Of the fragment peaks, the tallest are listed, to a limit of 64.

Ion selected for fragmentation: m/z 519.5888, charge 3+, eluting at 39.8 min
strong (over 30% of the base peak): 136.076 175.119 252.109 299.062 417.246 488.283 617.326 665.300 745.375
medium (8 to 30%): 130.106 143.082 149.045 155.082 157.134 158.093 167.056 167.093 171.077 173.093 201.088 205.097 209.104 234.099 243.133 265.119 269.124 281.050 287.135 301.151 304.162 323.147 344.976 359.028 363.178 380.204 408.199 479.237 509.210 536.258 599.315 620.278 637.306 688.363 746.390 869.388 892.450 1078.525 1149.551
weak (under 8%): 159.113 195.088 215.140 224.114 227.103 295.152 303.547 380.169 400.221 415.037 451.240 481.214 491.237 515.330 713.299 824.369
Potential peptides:
1. [+57.0215]-VGGHAGEFGAEALER, 0.65
2. VGGH[+57.0215]AGEFGAEALER, 0.10
3. none of these, 0.25
These differ only in where the modification sits.
Neutral mass: 1555.745 Da
Annotation, taking the likeliest candidate: y1-17 = 158.093 | int(GH-28) = 167.093 | int(AE-28) = 173.093 | y1 = 175.119 | int(GH) = 195.088 | int(AE) = 201.088 | int(FG) = 205.097 | int(HA) = 209.104 | int(LE-28) = 215.140 | int(LE) = 243.133 | int(GGH) = 252.109 | y2-17 = 287.135 | y2 = 304.162 | int(GGHA) = 323.147 | a4 = 380.204 | y3-17 = 400.221 | b4 = 408.199 | y3 = 417.246 | a5 = 451.240 | b5 = 479.237 | y4 = 488.283 | b6 = 536.258 | y5-18 = 599.315 | y5 = 617.326 | a7 = 637.306 | b7 = 665.300 | y6 = 688.363 | b9 = 869.388 | y8 = 892.450 | y10 = 1078.525 | y11 = 1149.551

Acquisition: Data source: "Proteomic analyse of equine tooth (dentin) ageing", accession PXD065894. The sample originates from Equus caballus. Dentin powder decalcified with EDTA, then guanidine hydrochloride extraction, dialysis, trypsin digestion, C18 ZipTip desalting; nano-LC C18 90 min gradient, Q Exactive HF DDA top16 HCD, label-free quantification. Sample conditions: material: dentin. The proteins underwent trypsin digestion. These spectra were measured on Q Exactive HF.